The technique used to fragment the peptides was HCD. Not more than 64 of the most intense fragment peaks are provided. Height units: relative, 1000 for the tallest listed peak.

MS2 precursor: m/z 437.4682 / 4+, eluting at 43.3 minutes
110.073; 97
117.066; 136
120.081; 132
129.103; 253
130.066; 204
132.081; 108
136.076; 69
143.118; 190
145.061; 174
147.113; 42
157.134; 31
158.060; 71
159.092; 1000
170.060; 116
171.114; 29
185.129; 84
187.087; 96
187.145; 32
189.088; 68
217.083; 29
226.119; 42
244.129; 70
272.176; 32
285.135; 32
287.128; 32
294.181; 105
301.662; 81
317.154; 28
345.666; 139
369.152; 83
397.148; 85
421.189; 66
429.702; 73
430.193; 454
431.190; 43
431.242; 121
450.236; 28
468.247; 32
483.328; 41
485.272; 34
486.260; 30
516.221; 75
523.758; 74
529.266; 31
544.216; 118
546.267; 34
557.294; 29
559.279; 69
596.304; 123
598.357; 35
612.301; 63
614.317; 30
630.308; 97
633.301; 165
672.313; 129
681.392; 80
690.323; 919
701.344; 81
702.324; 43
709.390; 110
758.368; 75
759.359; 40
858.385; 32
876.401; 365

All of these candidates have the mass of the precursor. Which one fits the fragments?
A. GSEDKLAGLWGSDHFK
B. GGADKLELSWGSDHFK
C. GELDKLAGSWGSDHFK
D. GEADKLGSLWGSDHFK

Best fit: A
The counts of b and y ions that match are 16 for A, 10 for B, 10 for C and 12 for D.

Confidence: high
Peak labels: imm(H) at 110.073; a2 at 117.066; imm(F) at 120.081; y1-H2O at 129.103; internal GL-CO at 143.118; b2 at 145.061; y1 at 147.113; internal LA-CO at 157.134; imm(W) at 159.092; internal GL at 171.114; internal LA at 185.129; internal SE-CO at 189.088; internal SE at 217.083; internal DK at 244.129; internal HF at 285.135; y2 at 294.181; y5++ at 317.154; y6++ at 345.666; internal GSDH at 397.148; y7-H2O++ at 429.702; y7-NH3++ at 430.193; y3 at 431.242; internal EDKL at 486.260; y9++ at 523.758; b10++ at 529.266; y4 at 546.267; y10++ at 559.279; b6-H2O at 612.301; b6 at 630.308; y5 at 633.301; y6-H2O at 672.313; y6 at 690.323; b7 at 701.344; b8 at 758.368; y7-H2O at 858.385; y7 at 876.401